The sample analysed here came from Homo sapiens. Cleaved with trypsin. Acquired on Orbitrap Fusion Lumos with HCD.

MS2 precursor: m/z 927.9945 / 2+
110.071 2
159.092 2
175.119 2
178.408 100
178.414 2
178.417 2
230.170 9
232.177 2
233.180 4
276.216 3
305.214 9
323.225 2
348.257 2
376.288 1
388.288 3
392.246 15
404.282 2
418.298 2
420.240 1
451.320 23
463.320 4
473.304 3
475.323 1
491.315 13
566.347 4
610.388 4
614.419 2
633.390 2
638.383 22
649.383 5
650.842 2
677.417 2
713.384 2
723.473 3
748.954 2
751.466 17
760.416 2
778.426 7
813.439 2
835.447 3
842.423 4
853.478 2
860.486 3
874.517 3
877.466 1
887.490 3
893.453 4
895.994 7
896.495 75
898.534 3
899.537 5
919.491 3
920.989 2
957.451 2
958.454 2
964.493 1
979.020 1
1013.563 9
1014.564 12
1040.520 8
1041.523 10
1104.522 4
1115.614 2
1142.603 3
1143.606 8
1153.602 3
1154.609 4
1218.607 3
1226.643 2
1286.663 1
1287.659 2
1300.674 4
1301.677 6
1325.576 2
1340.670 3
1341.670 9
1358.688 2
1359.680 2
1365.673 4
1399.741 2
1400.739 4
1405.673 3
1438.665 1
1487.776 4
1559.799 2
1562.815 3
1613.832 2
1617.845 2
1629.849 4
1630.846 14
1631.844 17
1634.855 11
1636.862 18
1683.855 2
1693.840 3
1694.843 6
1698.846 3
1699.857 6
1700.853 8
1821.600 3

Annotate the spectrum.
451.320 y1, 566.347 y2, 713.384 y3, 842.423 y4, 957.451 y5, 1104.522 y6, 392.246 b1, 491.315 b2, 638.383 b3, 751.466 b4, 898.534 b5, 1013.563 b6, 1142.603 b7, 649.383 y3-CH4SO, 778.426 y4-CH4SO, 893.453 y5-CH4SO, 1040.520 y6-CH4SO, 1153.602 y7-CH4SO, 1300.674 y8-CH4SO, 1399.741 y9-CH4SO, 473.304 b2-H2O, 1340.670 b9-CH4SO, 463.320 a2, 610.388 a3, 723.473 a4, 895.994 parent-CH4SO^2, 305.214 cleaved tag, 958.454 y5 iso1, 1014.564 b6 iso1, 1041.523 y6-CH4SO iso1, 1301.677 y8-CH4SO iso1

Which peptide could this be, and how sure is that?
{"[TMTpro]-SVFIFDEM[Oxidation]DK[TMTpro]": "very strong, 99%"}